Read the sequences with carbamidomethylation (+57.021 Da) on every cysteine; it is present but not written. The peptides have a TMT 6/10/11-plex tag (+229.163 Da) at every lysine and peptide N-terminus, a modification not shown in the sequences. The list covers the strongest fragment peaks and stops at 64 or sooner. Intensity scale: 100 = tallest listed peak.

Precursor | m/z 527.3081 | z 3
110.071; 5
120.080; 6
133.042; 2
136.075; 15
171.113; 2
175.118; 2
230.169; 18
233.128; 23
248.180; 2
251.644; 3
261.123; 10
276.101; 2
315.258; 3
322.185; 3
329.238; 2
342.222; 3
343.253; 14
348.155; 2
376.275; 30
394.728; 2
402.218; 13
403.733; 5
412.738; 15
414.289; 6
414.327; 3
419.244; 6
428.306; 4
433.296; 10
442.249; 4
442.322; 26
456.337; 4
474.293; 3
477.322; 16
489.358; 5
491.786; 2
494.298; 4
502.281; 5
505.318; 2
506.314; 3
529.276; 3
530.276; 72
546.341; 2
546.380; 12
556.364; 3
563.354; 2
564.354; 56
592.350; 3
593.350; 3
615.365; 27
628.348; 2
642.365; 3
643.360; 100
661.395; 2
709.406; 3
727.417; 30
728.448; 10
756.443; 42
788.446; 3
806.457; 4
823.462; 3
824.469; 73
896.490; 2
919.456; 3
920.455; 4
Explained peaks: Imm-Y 136.075, cleaved tag 230.169, internal PY-CO 233.128, internal PY 261.123, internal PYS 348.155, y1 376.275, b2 402.218, y5-H2O++ 403.733, y5++ 412.738, y2 477.322, a3 502.281, b3 530.276, y3-H2O 546.341, y3 564.354, a4 615.365, b4 643.360, y4-H2O 709.406, y4 727.417, a5 728.448, b5 756.443, y5-H2O 806.457, y5 824.469
Best hit: GDQLLPYSTK - 99%
Modifications: only the fixed ones
Molecular formula: C66[13C]8H120N14[15N]2O21
Theoretical neutral mass: 1578.9023 Da
Bonds covered: 8 of 9
From protein: Transmembrane protein 43 (TMEM43, A0ABI7XBY5)
Protein positions: 269-278
Measured neutral mass: 1578.902 Da

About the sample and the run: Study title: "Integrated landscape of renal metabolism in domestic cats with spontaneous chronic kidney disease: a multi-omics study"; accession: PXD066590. organism=Felis catus. Conditions of this sample: material: kidney cortex. Protein digestion was performed with trypsin. MS used: Orbitrap Fusion Lumos.